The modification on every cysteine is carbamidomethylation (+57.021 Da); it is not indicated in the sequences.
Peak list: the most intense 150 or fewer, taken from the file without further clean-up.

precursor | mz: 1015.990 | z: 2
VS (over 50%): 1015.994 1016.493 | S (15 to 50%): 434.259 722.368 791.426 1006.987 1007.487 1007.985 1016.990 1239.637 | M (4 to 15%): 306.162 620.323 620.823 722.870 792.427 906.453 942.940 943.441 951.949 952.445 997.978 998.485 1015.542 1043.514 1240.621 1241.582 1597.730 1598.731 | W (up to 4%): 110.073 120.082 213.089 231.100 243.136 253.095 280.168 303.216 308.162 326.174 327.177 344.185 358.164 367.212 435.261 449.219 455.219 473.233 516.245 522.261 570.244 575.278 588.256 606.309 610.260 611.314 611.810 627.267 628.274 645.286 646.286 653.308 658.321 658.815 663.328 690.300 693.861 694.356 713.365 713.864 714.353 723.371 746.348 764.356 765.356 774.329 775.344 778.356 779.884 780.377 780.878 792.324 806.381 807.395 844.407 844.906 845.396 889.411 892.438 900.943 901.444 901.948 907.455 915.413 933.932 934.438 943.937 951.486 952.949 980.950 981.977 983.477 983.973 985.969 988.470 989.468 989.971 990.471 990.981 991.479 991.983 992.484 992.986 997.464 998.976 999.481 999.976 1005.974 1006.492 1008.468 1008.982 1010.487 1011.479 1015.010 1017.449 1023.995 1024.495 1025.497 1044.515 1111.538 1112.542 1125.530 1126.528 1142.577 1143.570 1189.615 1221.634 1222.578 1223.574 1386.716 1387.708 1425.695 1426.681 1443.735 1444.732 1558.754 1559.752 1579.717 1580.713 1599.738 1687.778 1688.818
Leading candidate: ETLEDGFPVHDGKGDMRK [firm, 99%]
Elemental formula: C86H135N25O30S
Bonds covered: 14 of 17
Species: Homo sapiens
Neutral mass: 2029.965 Da
Explained peaks:
mz,ion
110.073,immonium H
120.082,immonium F
213.089,b2-H2O
231.100,b2
243.136,internal-LE
253.095,internal-HD
303.216,y2
326.174,b3-H2O
327.177,b3-H2O isotope
344.185,b3
358.164,internal-LED
434.259,y3
435.261,y3 isotope
449.219,internal-PVHD
455.219,b4-H2O
473.233,b4
522.261,y9++
570.244,b5-H2O
588.256,b5
606.309,y5
611.314,y11-H2O++
611.810,y11-H2O++ isotope
620.323,y11++
620.823,y11++ isotope
627.267,b6-H2O
628.274,b6-H2O isotope
645.286,b6
646.286,b6 isotope
693.861,y12++
713.365,y13-H2O++
713.864,y13-H2O++ isotope
722.368,y13++
722.870,y13++ isotope
723.371,y13++ 2nd isotope
774.329,b7-H2O
779.884,y14++
791.426,y7
792.427,y7 isotope
844.407,y15++
844.906,y15++ isotope
889.411,b8
892.438,y16-NH3++
900.943,y16++
901.444,y16++ isotope
901.948,y16++ 2nd isotope
906.453,y8
907.455,y8 isotope
933.932,b17-H2O++
934.438,b17-H2O++ isotope
942.940,b17++
943.441,b17++ isotope
943.937,b17++ 2nd isotope
988.470,b9
1006.987,precursor-H2O++
1007.487,precursor-NH3++
1007.985,precursor-NH3++ isotope
1015.994,precursor++
1016.493,precursor++ isotope
1016.990,precursor++ 2nd isotope
1025.497,y9-H2O
1043.514,y9
1044.515,y9 isotope
1125.530,b10
1126.528,b10 isotope
1142.577,y10
1221.634,y11-H2O
1239.637,y11
1386.716,y12
1387.708,y12 isotope
1443.735,y13
1444.732,y13 isotope
1558.754,y14
1559.752,y14 isotope
1579.717,b15-H2O
1580.713,b15-H2O isotope
1597.730,b15
1598.731,b15 isotope
1599.738,b15 2nd isotope

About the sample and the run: The specimen is from Homo sapiens. The digest was prepared with trypsin. Fragmentation was carried out by HCD.